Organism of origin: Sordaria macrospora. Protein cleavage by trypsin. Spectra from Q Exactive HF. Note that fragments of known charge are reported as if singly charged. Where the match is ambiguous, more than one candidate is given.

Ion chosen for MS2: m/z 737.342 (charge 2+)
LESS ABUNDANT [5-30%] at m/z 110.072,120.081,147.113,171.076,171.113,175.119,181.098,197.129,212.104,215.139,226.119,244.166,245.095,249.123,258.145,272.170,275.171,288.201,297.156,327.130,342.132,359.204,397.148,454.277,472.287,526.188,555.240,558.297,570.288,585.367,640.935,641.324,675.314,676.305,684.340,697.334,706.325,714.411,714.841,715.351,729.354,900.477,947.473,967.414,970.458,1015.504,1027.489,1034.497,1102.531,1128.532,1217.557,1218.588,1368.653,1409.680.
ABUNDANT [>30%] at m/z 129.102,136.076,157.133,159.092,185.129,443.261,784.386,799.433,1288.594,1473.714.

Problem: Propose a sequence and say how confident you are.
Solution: M[Oxidation]PTTGWPEDPAQK
Estimated probability: 0.90

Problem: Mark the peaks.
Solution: 443.261 (y4); 784.386 (y7); 129.102 (y1-H2O); 159.092 (immonium W); 245.095 (b2); 147.113 (y1); 181.098 (b2-CH4SO); 1027.489 (y9); 1128.532 (y10); 342.132 (internal PED); 297.156 (internal PAQ); 967.414 (b9-CH4SO); 258.145 (y2-NH3); 275.171 (y2); 970.458 (y8)